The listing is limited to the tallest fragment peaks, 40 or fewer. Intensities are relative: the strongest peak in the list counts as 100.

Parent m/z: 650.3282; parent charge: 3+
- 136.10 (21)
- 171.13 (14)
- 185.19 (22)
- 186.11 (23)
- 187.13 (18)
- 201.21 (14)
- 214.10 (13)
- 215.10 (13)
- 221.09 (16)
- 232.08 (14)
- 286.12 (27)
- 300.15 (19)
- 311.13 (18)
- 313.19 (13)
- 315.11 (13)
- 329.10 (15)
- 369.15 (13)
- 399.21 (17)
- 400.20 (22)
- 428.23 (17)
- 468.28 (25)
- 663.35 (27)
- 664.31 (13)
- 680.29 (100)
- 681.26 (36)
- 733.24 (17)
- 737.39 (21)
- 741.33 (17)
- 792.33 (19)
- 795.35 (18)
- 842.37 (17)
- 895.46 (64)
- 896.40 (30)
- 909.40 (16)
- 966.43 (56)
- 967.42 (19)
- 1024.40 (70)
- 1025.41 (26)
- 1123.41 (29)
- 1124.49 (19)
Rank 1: LTNVVADIVN[Deamidated]NDPDVHGR
Assignment confidence: strong, 85%
Close rivals: LTNVVADIVNN[Deamidated]DPDVHGR, very weak, 10%
Calculated monoisotopic mass: 1947.9650 Da
Protein: Alpha-1,4 glucan phosphorylase (Tery_3694, Q10YB9)
Residues: 623-640
Protein's organism: Trichodesmium erythraeum
Order taken from the database: L1-N3, V5-I8, P13-D14, G17-R18
Ions assigned (top candidate):
m/z 680.29: y6
m/z 1024.40: y9
m/z 681.26: y6 isotope
m/z 1123.41: y10
m/z 663.35: y6-NH3
m/z 1025.41: y9 isotope
m/z 468.28: y4
m/z 185.19: y3 2+
m/z 400.20: a4
m/z 1124.49: y10 isotope
m/z 795.35: y7
m/z 311.13: b3-H2O
m/z 741.33: b14 2+
m/z 428.23: b4
m/z 909.40: y8
m/z 329.10: b3
m/z 232.08: y2
m/z 369.15: y3
m/z 664.31: y6-NH3 isotope
m/z 214.10: y2-H2O

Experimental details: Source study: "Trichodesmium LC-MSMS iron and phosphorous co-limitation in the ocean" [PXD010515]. organism=Trichodesmium erythraeum IMS101. Recorded for this sample: strain: IMS101. enzyme=trypsin. Data acquired on Orbitrap Fusion. MS2 resolution: low (0.5 m/z tolerance).